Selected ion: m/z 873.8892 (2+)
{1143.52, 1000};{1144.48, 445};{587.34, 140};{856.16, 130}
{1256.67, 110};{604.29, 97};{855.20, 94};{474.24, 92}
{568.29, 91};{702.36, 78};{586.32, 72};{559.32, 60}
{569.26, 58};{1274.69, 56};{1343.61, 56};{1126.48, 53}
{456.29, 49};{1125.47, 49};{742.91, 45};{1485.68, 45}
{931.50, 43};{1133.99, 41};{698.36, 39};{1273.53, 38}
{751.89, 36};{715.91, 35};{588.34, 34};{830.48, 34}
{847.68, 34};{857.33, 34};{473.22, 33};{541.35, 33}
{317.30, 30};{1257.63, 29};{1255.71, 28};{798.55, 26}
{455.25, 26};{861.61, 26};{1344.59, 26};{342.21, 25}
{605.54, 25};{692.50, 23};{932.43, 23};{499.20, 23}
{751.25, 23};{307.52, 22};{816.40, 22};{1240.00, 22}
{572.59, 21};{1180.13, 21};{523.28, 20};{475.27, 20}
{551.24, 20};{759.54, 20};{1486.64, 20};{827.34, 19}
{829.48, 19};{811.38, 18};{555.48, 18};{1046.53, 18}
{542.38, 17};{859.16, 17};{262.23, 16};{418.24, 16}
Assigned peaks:
* 262.23 = y2+
* 474.24 = y4+
* 702.36 = y6+
* 830.48 = y7+
* 931.50 = y8+
* 1143.52 = y10+
* 1256.67 = y11+
* 1343.61 = y12+
* 715.91 = y13++
* 604.29 = b6+
* 816.40 = b8+
* 1273.53 = b12+
* 1485.68 = b14+
* 456.29 = y4-H2O+
* 1125.47 = y10-H2O+
* 1126.48 = y10-NH3+
* 473.22 = b5-H2O+
* 586.32 = b6-H2O+
* 587.34 = b6-NH3+
* 475.27 = y4+ isotope
* 932.43 = y8+ isotope
* 1144.48 = y10+ isotope
* 1257.63 = y11+ isotope
* 1344.59 = y12+ isotope
* 1486.64 = b14+ isotope
Rank 1: MNASSLPDTQNNPDSR
Estimated probability: 99%
Not ruled out: nothing close
Formula: C68H111N23O29S | Calculated monoisotopic mass: 1745.7639 Da | Precursor error: -0.0 ppm | Backbone bonds with an ion: 9 of 15 | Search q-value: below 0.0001 | Measured neutral mass: 1745.764 Da

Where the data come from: Organisms in this study: Bathymodiolus thermophilus and Bathymodiolus azoricus. Sample details: material: gill tissue. Proteolytic enzyme: trypsin. The fragment scans are low resolution (about ±0.5 m/z).